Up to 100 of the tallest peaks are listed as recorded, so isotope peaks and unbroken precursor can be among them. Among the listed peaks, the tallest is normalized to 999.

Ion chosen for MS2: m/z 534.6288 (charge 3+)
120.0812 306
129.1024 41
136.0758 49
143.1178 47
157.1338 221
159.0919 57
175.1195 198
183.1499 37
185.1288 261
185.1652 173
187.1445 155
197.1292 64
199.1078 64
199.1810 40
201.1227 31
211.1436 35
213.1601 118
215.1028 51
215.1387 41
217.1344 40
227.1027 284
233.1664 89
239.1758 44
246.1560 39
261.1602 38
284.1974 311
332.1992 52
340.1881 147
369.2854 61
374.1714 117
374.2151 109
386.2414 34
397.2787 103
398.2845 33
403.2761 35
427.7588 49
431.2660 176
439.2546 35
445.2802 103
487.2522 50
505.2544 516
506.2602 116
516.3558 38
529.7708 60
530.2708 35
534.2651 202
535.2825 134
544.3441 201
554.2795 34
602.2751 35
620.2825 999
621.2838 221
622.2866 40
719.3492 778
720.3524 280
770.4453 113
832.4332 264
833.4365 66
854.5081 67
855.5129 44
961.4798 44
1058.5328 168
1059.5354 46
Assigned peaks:
175.1195  y1
246.1560  y2
374.2151  y3
505.2544  y4
620.2825  y5
719.3492  y6
832.4332  y7
961.4798  y8
1058.5328  y9
529.7708  y9^2
185.1288  b2
284.1974  b3
397.2787  b4
544.3441  b5
770.4453  b7
602.2751  y5-H2O
157.1338  a2
369.2854  a4
516.3558  a5
185.1652  VI-CO internal
199.1078  PE-CO internal
213.1601  VI internal
215.1028  VD internal
227.1027  PE internal
233.1664  IF-CO internal
261.1602  IF internal
340.1881  PEI internal
374.1714  FPE internal
431.2660  AVIF internal
439.2546  PEIV internal
487.2522  IFPE internal
554.2795  PEIVD internal
120.0812  Imm-F
398.2845  b4 iso1
506.2602  y4 iso1
530.2708  y9^2 iso1
621.2838  y5 iso1
622.2866  y5 iso2
720.3524  y6 iso1
833.4365  y7 iso1
1059.5354  y9 iso1
Candidate: LAVIFPEIVDMQAR (confidence 0.99)
PTMs: none; Formula: C73H120N18O20S; Calculated mass: 1600.8647 Da; Cleavages seen: 12 of 13; Observed mass: 1600.865 Da; Stretches of unproven order: L1-A2

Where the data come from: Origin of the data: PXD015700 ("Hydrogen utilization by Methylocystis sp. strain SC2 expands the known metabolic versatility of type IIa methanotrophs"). Sample organism: Methylocystis hydrogenophila. Conditions of this sample: strain: SC2; material: cells. The protein sample was treated with trypsin for digestion. The peptides were measured on Q Exactive.